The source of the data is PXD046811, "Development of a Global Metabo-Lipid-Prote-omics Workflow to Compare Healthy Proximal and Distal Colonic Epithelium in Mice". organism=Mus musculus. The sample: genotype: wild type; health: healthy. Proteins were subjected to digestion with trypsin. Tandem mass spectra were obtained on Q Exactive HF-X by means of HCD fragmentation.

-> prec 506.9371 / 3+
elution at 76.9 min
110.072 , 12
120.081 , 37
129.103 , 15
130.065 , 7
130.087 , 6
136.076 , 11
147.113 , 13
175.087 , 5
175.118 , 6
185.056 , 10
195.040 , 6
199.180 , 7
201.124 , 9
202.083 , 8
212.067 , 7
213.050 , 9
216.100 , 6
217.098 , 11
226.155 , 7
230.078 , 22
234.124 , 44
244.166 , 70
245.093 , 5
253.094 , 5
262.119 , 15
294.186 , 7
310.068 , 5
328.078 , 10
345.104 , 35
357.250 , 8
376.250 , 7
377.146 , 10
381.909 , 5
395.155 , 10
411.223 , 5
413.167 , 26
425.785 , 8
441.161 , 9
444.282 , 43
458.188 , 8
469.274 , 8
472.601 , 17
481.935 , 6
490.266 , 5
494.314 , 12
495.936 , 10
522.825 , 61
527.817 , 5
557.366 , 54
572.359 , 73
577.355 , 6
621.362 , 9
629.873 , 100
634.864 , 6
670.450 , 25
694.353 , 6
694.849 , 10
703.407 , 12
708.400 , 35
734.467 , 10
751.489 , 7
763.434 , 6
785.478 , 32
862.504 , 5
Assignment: LQDHYVELQVFK
P(correct): 0.90
Other contenders: -
Modified residues: none | Formula: C71H107N17O20 | Theoretical neutral mass: 1517.7878 Da | Precursor mass error: +1.1 ppm | Source protein: Cell surface glycoprotein MUC18 (Mcam, Q8R2Y2) | Position in protein: 125-136 | Species: Mus musculus
Peak annotations:
110.072 , 12 (immonium H)
120.081 , 37 (immonium F)
129.103 , 15 (y1-H2O)
130.065 , 7 (unassigned)
130.087 , 6 (y1-NH3)
136.076 , 11 (immonium Y)
147.113 , 13 (y1)
175.087 , 5 (unassigned)
175.118 , 6 (unassigned)
185.056 , 10 (unassigned)
195.040 , 6 (unassigned)
199.180 , 7 (unassigned)
201.124 , 9 (unassigned)
202.083 , 8 (unassigned)
212.067 , 7 (unassigned)
213.050 , 9 (unassigned)
216.100 , 6 (unassigned)
217.098 , 11 (unassigned)
226.155 , 7 (unassigned)
230.078 , 22 (unassigned)
234.124 , 44 (unassigned)
244.166 , 70 (unassigned)
245.093 , 5 (unassigned)
253.094 , 5 (unassigned)
262.119 , 15 (unassigned)
294.186 , 7 (y2)
310.068 , 5 (unassigned)
328.078 , 10 (unassigned)
345.104 , 35 (unassigned)
357.250 , 8 (unassigned)
376.250 , 7 (unassigned)
377.146 , 10 (unassigned)
381.909 , 5 (unassigned)
395.155 , 10 (unassigned)
411.223 , 5 (unassigned)
413.167 , 26 (unassigned)
425.785 , 8 (unassigned)
441.161 , 9 (unassigned)
444.282 , 43 (unassigned)
458.188 , 8 (unassigned)
469.274 , 8 (unassigned)
472.601 , 17 (unassigned)
481.935 , 6 (unassigned)
490.266 , 5 (unassigned)
494.314 , 12 (unassigned)
495.936 , 10 (unassigned)
522.825 , 61 (unassigned)
527.817 , 5 (unassigned)
557.366 , 54 (unassigned)
572.359 , 73 (unassigned)
577.355 , 6 (unassigned)
621.362 , 9 (unassigned)
629.873 , 100 (unassigned)
634.864 , 6 (unassigned)
670.450 , 25 (unassigned)
694.353 , 6 (y11-H2O 2+)
694.849 , 10 (y11-NH3 2+)
703.407 , 12 (unassigned)
708.400 , 35 (unassigned)
734.467 , 10 (unassigned)
751.489 , 7 (unassigned)
763.434 , 6 (y6)
785.478 , 32 (unassigned)
862.504 , 5 (y7)
Probably co-isolated: DNDLISLPK [z=2] - 230.078 b2, 244.166 y2, 345.104 b3, 357.250 y3, 444.282 y4, 458.188 b4, 557.366 y5, 670.450 y6, 785.478 y7